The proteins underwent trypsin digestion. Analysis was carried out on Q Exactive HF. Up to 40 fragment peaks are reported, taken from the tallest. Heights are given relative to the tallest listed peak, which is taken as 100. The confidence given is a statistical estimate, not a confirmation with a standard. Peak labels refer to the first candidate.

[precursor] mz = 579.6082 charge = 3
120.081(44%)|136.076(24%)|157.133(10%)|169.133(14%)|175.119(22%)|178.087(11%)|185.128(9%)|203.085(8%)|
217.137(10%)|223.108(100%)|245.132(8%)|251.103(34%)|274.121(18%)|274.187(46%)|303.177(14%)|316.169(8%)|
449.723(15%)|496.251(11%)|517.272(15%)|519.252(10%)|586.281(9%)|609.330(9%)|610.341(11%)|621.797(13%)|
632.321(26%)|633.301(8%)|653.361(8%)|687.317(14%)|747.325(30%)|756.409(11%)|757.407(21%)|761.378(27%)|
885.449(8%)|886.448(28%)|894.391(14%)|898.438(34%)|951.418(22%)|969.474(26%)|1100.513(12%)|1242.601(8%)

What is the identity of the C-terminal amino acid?
R = arginine.

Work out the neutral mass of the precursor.
From (m/z − 1.00728) × 3 we get 1735.803 Da.

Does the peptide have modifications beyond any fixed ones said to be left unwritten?
Negative.

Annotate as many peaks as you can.
175.119: y1; 303.177: y2; 519.252: y4; 761.378: y6; 898.438: y7; 449.723: y7++; 969.474: y8; 1100.513: y9; 586.281: y10++; 621.797: y11++; 687.317: y12++; 251.103: b2; 223.108: a2; 203.085: int MA; 217.137: int LM-CO; 245.132: int LM; 274.121: int MAA; 316.169: int LMA; 136.076: imm(Y)

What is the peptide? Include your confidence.
SYLMAAMAHELSEQR
Estimated confidence: 0.99
Likely interfering peptide: LATATVNLGFDDQDVR [z=3] - 185.128: b2; 274.187: y2; 517.272: y4; 747.325: y6; 894.391: y7; 951.418: y8